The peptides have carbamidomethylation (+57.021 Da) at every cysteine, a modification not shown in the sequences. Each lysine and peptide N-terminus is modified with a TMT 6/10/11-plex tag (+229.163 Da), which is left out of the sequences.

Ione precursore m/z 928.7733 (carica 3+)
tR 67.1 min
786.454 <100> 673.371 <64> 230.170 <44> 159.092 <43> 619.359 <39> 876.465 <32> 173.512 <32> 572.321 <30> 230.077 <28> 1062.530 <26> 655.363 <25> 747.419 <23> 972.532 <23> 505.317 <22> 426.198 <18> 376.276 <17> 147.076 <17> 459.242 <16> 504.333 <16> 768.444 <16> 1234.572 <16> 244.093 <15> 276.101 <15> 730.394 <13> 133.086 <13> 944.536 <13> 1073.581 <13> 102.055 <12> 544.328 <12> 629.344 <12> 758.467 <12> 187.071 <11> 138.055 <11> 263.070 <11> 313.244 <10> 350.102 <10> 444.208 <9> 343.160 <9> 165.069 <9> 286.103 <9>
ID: DNLTLWTSDM[+15.9949]QGDGEEQNKE, probability 99%
Modified residues: oxidation on M10; Elemental formula: C110[13C]8H184N28[15N]2O45S; Precursor mass error: +0.7 ppm; Share of listed intensity explained: 76%; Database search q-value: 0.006; Protein match: 14-3-3 protein epsilon (YWHAE, P62258); Position in protein: 226-245; Protein's organism: Homo sapiens; Observed mass: 2783.298 Da; Peptide ends: one end was not made by the enzyme
Fragment assignments: y2 (505.317), y3 (619.359), y4 (747.419), y5 (876.465), y7 (1062.530), y9 (1234.572), b2 (459.242), b3 (572.321), b4 (673.371), b5 (786.454), b6 (972.532), b7 (1073.581), y4-NH3 (730.394), b4-H2O (655.363), b5-H2O (768.444), a3 (544.328), a6 (944.536), internal-GE (187.071), internal-GDG (230.077), internal-DM[+15.9949] (263.070), internal-M[+15.9949]Q (276.101), internal-SDM[+15.9949] (350.102), imm E (102.055), imm W (159.092), cleaved tag (230.170)

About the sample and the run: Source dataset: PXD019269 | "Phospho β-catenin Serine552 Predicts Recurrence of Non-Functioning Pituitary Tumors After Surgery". This sample is of Homo sapiens origin. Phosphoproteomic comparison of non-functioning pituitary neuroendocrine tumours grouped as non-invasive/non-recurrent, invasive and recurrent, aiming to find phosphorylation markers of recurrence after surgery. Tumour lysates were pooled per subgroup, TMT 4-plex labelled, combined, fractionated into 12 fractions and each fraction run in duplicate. Enzymatic digestion was performed using trypsin. Mass spectrometer LTQ Orbitrap, fragmentation HCD.